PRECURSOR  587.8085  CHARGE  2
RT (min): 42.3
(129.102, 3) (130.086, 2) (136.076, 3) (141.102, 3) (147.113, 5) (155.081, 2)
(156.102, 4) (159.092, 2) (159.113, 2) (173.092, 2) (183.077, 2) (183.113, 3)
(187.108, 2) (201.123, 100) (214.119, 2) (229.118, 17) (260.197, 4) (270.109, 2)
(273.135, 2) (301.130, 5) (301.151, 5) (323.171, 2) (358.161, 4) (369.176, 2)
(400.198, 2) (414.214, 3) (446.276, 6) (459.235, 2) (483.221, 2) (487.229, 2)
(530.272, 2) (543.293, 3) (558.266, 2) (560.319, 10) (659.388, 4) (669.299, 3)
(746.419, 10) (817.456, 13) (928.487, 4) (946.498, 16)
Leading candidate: DIEASVNWLK (prob. 0.99)
Mods: none; Chemical formula: C53H83N13O17; Precursor error: -0.5 ppm; Backbone bonds with an ion: 8 of 9; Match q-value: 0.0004
Peak labels: 129.10 is y1-18, 130.09 is y1-17, 147.11 is y1, 159.09 is W immonium, 159.11 is SV-28 internal, 187.11 is SV internal, 201.12 is a2, 214.12 is VN internal, 229.12 is b2, 260.20 is y2, 273.14 is NW-28 internal, 301.13 is NW internal, 301.15 is SVN internal, 358.16 is b3, 400.20 is VNW internal, 414.21 is NWL internal, 446.28 is y3, 487.23 is SVNW internal, 543.29 is y4-17, 560.32 is y4, 659.39 is y5, 746.42 is y6, 817.46 is y7, 928.49 is y8-18, 946.50 is y8

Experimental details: For digestion, trypsin was used. The instrument in this experiment was Orbitrap Fusion; ions were fragmented by HCD.